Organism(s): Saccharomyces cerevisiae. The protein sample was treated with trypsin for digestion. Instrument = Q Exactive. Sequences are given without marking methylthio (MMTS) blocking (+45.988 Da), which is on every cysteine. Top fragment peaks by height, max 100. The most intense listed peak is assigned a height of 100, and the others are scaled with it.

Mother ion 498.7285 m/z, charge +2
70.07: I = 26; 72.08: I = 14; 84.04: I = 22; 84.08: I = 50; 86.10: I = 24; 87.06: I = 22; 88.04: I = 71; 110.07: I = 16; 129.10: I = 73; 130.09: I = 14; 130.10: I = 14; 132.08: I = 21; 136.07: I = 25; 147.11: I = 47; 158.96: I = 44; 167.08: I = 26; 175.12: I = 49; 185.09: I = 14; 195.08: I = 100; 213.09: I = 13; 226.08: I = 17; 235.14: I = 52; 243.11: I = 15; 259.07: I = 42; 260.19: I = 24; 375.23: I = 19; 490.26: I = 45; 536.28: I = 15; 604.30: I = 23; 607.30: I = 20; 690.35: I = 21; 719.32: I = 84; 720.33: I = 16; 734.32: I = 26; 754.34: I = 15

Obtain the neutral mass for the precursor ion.
M = (m/z − 1.00728) × 2 = 995.442 Da.

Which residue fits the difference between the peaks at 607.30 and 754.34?
The spacing comes out at 147.04. That corresponds to methionine (M) with oxidation, residue mass 147.04.

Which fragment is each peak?
147.11 (y1 +K) | 260.19 (y2 +I) | 536.28 (y4 +M(ox)E) | 607.30 (y5 +A) | 754.34 (y6 +M(ox)) | 243.11 (b2 +NQ) | 129.10 (y1-H2O) | 130.09 (y1-NH3) | 690.35 (y6-CH4SO) | 226.08 (b2-NH3) | 87.06 (a1) | 84.04 (imm(E-H2O)) | 84.08 (imm(K-NH3)) | 86.10 (imm(L/I))

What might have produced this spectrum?
NQM(ox)AM(ox)EIK
Match probability: 99%